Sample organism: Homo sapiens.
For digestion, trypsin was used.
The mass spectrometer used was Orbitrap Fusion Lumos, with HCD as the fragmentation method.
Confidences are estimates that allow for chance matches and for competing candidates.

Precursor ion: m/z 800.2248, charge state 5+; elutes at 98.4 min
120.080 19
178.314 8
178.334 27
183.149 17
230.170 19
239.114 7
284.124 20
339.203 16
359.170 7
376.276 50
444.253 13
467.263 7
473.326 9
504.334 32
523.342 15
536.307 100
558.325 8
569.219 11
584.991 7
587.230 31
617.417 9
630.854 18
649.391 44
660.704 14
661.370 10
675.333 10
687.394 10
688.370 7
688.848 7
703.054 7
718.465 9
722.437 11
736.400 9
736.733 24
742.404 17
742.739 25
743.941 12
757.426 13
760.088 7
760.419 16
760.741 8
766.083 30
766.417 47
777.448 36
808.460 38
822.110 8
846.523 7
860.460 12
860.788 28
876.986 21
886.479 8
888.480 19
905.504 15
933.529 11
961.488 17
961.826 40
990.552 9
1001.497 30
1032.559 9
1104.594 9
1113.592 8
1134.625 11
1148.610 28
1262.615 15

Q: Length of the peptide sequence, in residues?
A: 30 amino acid residues.

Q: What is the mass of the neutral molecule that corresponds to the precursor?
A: 3996.088 Da. Working: subtract the proton mass 1.00728 from the m/z, then multiply by 5.

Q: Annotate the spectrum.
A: y1 376.276, y2 536.307, y3 649.391, y4 777.448, y5 905.504, y7++ 558.325, b4 675.333, b7++ 630.854, b8++ 687.394, b9++ 743.941, b10++ 808.460, b11++ 876.986, b11+++ 584.991, b12++ 933.529, b13++ 990.552, b13+++ 660.704, b16+++ 742.404, b17++ 1148.610, b17+++ 766.083, b19+++ 822.110, b20+++ 860.460, b23+++ 961.488, y4-NH3 760.419, y5-NH3 888.480, b14-NH3++ 1032.559, b16-NH3++ 1104.594, int PAD 284.124, int PLQ 339.203, int PLQQ 467.263, int PADTSD 587.230, tag ion 230.170, b16+++ iso1 742.739, b17+++ iso1 766.417, b20+++ iso1 860.788, b23+++ iso1 961.826

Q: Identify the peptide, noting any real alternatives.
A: (tmt)-MAQDLK(tmt)DIIEHLNTSGAPADTSDPLQQIC(cam)K(tmt) - confident, 99%
Probable second peptide in the scan: (tmt)-LLEDGEDFNLGDALDSSNSMQTIQK(tmt)/4 at m/z 800.40, with y2 504.334, y3 617.417, y4 718.465, b5 757.426, y5 846.523, b7 1001.497, b9 1262.615